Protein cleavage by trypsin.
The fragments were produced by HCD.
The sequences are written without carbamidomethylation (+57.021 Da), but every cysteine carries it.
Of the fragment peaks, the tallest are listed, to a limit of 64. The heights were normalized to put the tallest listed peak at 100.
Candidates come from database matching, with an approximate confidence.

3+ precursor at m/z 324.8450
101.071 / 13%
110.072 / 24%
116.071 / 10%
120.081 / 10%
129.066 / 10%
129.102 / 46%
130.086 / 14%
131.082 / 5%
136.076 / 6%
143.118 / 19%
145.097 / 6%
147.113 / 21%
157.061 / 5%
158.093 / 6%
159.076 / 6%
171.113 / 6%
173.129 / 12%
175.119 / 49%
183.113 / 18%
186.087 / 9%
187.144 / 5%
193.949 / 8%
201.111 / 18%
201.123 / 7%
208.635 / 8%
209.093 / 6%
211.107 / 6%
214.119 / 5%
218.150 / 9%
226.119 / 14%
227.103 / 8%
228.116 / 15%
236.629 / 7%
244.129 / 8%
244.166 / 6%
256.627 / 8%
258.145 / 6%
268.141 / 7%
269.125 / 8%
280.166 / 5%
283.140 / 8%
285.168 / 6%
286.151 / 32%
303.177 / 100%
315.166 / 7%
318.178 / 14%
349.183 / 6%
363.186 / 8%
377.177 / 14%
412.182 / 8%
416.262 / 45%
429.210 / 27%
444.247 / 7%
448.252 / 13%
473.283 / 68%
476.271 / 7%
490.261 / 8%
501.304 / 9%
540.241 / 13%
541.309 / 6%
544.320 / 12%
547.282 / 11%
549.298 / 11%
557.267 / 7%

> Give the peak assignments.
mz,ion
175.119,y1 +R
303.177,y2 +Q
416.262,y3 +L
208.635,y3(2+)
473.283,y4 +G
544.320,y5 +A
244.129,b2 +DK
429.210,b4 +GQ
557.267,b6 +AG
158.093,y1-NH3
285.168,y2-H2O
286.151,y2-NH3
226.119,b2-H2O
227.103,b2-NH3
283.140,b3-H2O
412.182,b4-NH3
540.241,b6-NH3
129.066,internal-AG
143.118,internal-GL-CO
171.113,internal-GL
186.087,internal-GQ
101.071,imm(Q)

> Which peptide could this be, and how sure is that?
DKGQAGLQR
Certainty: 0.98

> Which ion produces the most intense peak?
The peak at m/z 303.177 is assigned to y2, which represents the last 2 residues (QR), charge 1+.